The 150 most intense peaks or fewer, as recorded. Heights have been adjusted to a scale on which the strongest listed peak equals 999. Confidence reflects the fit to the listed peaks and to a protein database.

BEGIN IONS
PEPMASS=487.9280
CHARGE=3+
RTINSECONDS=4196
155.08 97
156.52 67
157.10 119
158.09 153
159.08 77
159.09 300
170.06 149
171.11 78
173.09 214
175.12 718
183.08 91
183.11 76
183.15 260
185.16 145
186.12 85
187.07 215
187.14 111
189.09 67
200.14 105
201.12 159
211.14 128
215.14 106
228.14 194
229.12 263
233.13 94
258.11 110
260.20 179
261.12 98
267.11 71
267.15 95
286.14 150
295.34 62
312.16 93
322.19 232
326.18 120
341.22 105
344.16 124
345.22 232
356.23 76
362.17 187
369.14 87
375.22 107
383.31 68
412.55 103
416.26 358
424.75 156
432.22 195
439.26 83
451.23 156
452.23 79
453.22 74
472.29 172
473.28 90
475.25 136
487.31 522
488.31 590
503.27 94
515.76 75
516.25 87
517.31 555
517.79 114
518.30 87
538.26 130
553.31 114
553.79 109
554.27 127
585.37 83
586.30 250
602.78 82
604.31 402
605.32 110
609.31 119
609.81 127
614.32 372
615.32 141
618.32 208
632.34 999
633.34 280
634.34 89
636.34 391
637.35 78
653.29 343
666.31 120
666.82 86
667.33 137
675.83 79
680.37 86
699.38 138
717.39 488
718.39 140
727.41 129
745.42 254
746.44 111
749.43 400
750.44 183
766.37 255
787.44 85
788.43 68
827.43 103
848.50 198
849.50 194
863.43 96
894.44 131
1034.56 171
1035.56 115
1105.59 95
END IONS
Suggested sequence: AGVEAGEVIK[+57.0215]EFR, 90%
Calculated monoisotopic mass: 1460.7623 Da
Error: -0.1 ppm
Explained intensity: 24%
Bond coverage: 9 of 12
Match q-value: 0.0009
Source protein: Large ribosomal subunit protein uL3 (rplC, Q1LI37)
Protein positions: 72-84
Species: Cupriavidus metallidurans
Neutral mass: 1460.762 Da
Residues whose order the peaks leave open: A1-V3, G6-E7
Ions assigned:
y1-NH3 158.09
y1 175.12
a3 200.14
b3 228.14
internal-EAG 258.11
internal-GVE 286.14
y2 322.19
y5²⁺ 375.22
y6²⁺ 424.75
y3 451.23
y8²⁺ 517.79
y9²⁺ 553.31
y10-NH3²⁺ 609.31
y10-NH3²⁺ isotope 609.81
y4 636.34
y4 isotope 637.35
y5 749.43
y5 isotope 750.44
y6 848.50
y6 isotope 849.50
y8 1034.56
y8 isotope 1035.56
y9 1105.59

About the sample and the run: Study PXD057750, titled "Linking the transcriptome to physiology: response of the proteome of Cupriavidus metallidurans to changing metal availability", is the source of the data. Sample species: Cupriavidus metallidurans CH34. Experimental condition: medium: Tris-buffered mineral salt medium with sodium gluconate. Peptides were produced with trypsin as the protease. Run on Orbitrap Exploris 480, fragmented with HCD.